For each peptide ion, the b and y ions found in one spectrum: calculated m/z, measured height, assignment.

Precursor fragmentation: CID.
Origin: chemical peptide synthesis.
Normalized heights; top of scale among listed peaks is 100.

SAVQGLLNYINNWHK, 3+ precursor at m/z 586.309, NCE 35
[1201.611, 1] [y9+]
[1088.527, 1] [y8+]
[1059.583, 1] [b10+]
[974.484, 1] [y7+]
[946.499, 1] [b9+]
[835.444, 1] [y14++]
[811.421, 1] [y6+]
[805.907, 1] [b14++]
[799.926, 76] [y13++]
[783.436, 2] [b8+]
[750.391, 100] [y12++]
[698.337, 2] [y5+]
[686.362, 93] [y11++]
[669.393, 2] [b7+]
[657.851, 8] [y10++]
[601.309, 10] [y9++]
[556.309, 4] [b6+]
[544.767, 5] [y8++]
[470.251, 1] [y3+]
[443.225, 2] [b5+]
[386.203, 4] [b4+]
[284.172, 1] [y2+]
[258.145, 10] [b3+]

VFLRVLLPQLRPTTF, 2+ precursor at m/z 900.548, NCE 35
[1635.010, 1] [b14+]
[1440.869, 1] [y12+]
[1335.862, 1] [b11+]
[1284.767, 38] [y11+]
[1185.699, 31] [y10+]
[1179.761, 12] [b10+]
[1072.615, 25] [y9+]
[1066.677, 13] [b9+]
[959.531, 100] [y8+]
[938.619, 2] [b8+]
[862.478, 4] [y7+]
[851.014, 4] [y14++]
[841.566, 58] [b7+]
[818.009, 62] [b14++]
[777.480, 11] [y13++]
[767.485, 6] [b13++]
[734.420, 10] [y6+]
[728.482, 18] [b6+]
[720.938, 11] [y12++]
[668.435, 86] [b11++]
[621.336, 14] [y5+]
[615.398, 8] [b5+]
[593.353, 7] [y10++]
[536.811, 2] [y9++]
[516.329, 23] [b4+]
[480.269, 3] [y8++]
[465.234, 10] [y4+]
[421.287, 1] [b7++]
[368.182, 1] [y3+]
[360.228, 5] [b3+]
[267.134, 1] [y2+]

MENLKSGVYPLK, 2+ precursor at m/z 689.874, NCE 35
[1247.699, 4] [y11+]
[1232.634, 24] [b11+]
[1119.550, 8] [b10+]
[1118.657, 27] [y10+]
[1022.498, 67] [b9+]
[1004.614, 19] [y9+]
[891.530, 79] [y8+]
[859.434, 21] [b8+]
[763.435, 100] [y7+]
[760.366, 7] [b7+]
[703.344, 10] [b6+]
[676.403, 29] [y6+]
[624.353, 15] [y11++]
[619.381, 30] [y5+]
[616.312, 13] [b5+]
[560.279, 81] [b10++]
[559.832, 81] [y10++]
[520.313, 47] [y4+]
[488.217, 29] [b4+]
[446.269, 7] [y8++]
[430.221, 4] [b8++]
[382.221, 1] [y7++]
[380.687, 3] [b7++]
[375.133, 52] [b3+]
[357.250, 57] [y3+]
[352.176, 1] [b6++]
[261.090, 15] [b2+]
[260.197, 6] [y2+]

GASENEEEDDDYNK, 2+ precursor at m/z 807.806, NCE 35
[1486.545, 4] [y12+]
[1468.498, 13] [b13+]
[1399.513, 3] [y11+]
[1354.455, 17] [b12+]
[1270.471, 58] [y10+]
[1191.392, 18] [b11+]
[1156.428, 41] [y9+]
[1076.365, 15] [b10+]
[1027.385, 100] [y8+]
[961.338, 18] [b9+]
[898.342, 73] [y7+]
[846.311, 17] [b8+]
[779.295, 7] [y13++]
[769.300, 73] [y6+]
[743.776, 69] [y12++]
[717.269, 20] [b7+]
[700.260, 30] [y11++]
[654.273, 28] [y5+]
[635.739, 14] [y10++]
[588.226, 19] [b6+]
[539.246, 30] [y4+]
[514.196, 1] [y8++]
[459.183, 6] [b5+]
[424.219, 29] [y3+]
[345.140, 4] [b4+]
[261.156, 10] [y2+]

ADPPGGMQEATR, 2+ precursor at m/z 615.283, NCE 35
[1055.446, 1] [b11+]
[1043.494, 1] [y10+]
[954.399, 1] [b10+]
[946.441, 2] [y9+]
[883.361, 1] [b9+]
[849.388, 1] [y8+]
[792.367, 1] [y7+]
[754.319, 1] [b8+]
[735.345, 1] [y6+]
[626.260, 1] [b7+]
[604.305, 1] [y5+]
[579.764, 1] [y11++]
[522.251, 100] [y10++]
[495.220, 1] [b6+]
[476.246, 1] [y4+]
[473.724, 1] [y9++]
[438.198, 1] [b5+]
[381.177, 1] [b4+]
[368.176, 1] [y6++]
[347.204, 1] [y3+]
[284.124, 1] [b3+]
[276.167, 1] [y2+]
[187.071, 1] [b2+]
[175.119, 1] [y1+]

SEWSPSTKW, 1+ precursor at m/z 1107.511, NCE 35
[1020.479, 2] [y8+]
[903.421, 25] [b8+]
[891.436, 59] [y7+]
[775.326, 28] [b7+]
[705.357, 29] [y6+]
[674.278, 4] [b6+]
[618.325, 100] [y5+]
[587.246, 5] [b5+]
[521.272, 2] [y4+]
[490.193, 11] [b4+]
[434.240, 6] [y3+]
[403.161, 3] [b3+]
[333.192, 3] [y2+]

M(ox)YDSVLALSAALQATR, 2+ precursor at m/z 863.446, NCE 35
[1578.849, 1] [y15+]
[1551.772, 12] [b15+]
[1450.725, 14] [b14+]
[1415.785, 5] [y14+]
[1379.688, 15] [b13+]
[1300.758, 7] [y13+]
[1251.629, 27] [b12+]
[1213.726, 5] [y12+]
[1138.545, 27] [b11+]
[1114.658, 53] [y11+]
[1067.508, 11] [b10+]
[1001.574, 49] [y10+]
[996.471, 27] [b9+]
[930.537, 56] [y9+]
[909.439, 40] [b8+]
[817.453, 100] [y8+]
[796.355, 23] [b7+]
[730.421, 59] [y7+]
[725.317, 18] [b6+]
[708.396, 2] [y14++]
[659.383, 56] [y6+]
[650.883, 1] [y13++]
[612.233, 9] [b5+]
[607.367, 1] [y12++]
[588.346, 42] [y5+]
[513.165, 3] [b4+]
[501.291, 1] [y10++]
[475.262, 35] [y4+]
[465.772, 1] [y9++]
[426.133, 9] [b3+]
[409.230, 1] [y8++]
[347.204, 14] [y3+]
[311.106, 4] [b2+]
[276.167, 7] [y2+]

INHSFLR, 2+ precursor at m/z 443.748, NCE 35
[773.405, 2] [y6+]
[712.378, 2] [b6+]
[659.362, 28] [y5+]
[599.294, 1] [b5+]
[522.303, 24] [y4+]
[452.225, 1] [b4+]
[435.271, 100] [y3+]
[387.206, 25] [y6++]
[365.193, 9] [b3+]
[356.692, 1] [b6++]
[330.185, 43] [y5++]
[300.150, 1] [b5++]
[288.203, 1] [y2+]
[228.134, 6] [b2+]
[175.119, 2] [y1+]